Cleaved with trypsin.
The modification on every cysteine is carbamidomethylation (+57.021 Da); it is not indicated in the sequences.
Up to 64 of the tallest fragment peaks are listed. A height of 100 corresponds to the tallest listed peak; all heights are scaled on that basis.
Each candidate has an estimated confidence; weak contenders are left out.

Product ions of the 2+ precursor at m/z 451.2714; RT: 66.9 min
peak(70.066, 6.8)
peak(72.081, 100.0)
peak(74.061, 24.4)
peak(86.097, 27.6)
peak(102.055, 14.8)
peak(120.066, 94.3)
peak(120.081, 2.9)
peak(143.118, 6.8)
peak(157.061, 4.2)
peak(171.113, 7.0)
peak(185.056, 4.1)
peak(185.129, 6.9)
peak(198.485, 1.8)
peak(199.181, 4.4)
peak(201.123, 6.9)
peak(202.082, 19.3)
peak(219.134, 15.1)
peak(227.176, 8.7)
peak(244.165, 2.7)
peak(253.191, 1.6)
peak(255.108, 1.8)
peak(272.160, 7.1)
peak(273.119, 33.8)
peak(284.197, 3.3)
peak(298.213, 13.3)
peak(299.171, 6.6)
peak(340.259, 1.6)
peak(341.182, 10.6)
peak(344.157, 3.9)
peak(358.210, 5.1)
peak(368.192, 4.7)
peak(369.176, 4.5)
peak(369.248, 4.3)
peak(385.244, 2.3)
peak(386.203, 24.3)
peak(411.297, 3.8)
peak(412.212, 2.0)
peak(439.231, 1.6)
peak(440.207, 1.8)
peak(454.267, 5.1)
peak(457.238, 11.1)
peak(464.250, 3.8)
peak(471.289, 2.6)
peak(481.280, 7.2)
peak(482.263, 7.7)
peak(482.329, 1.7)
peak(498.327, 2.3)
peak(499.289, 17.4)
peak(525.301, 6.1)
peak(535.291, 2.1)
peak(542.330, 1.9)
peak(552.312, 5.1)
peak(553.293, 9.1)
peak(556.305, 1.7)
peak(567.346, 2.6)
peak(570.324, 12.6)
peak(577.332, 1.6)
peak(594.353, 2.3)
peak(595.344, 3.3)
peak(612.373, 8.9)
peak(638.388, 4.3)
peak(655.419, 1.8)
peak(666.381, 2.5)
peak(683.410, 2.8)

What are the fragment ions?
mz,ion
120.07,y1 +T
219.13,y2 +V
202.08,b2 +SN
273.12,b3 +A
386.20,b4 +I
499.29,b5 +I
612.37,b6 +L
683.41,b7 +A
102.06,y1-H2O
201.12,y2-H2O
272.16,y3-H2O
385.24,y4-H2O
498.33,y5-H2O
185.06,b2-NH3
255.11,b3-H2O
368.19,b4-H2O
369.18,b4-NH3
481.28,b5-H2O
482.26,b5-NH3
594.35,b6-H2O
595.34,b6-NH3
666.38,b7-NH3
358.21,a4
471.29,a5
143.12,AV-CO internal
171.11,AV internal
185.13,AI internal
199.18,II-CO internal
227.18,II internal
284.20,LAV internal
298.21,AII internal
299.17,NAI internal
340.26,IIL internal
411.30,AIIL internal
72.08,imm. V
74.06,imm. T
86.10,imm. L/I

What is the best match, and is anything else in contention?
SNAIILAVT
Assignment confidence: near certain

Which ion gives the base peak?
m/z 72.081: imm. V, the immonium ion of valine.

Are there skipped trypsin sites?
None present.

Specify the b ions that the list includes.
b2, b3, b4, b5, b6 and b7.

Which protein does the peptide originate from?
Vacuolar protein sorting-associated protein 1 (SMACR_04485, A0A8S8ZX08), residues 199 to 207.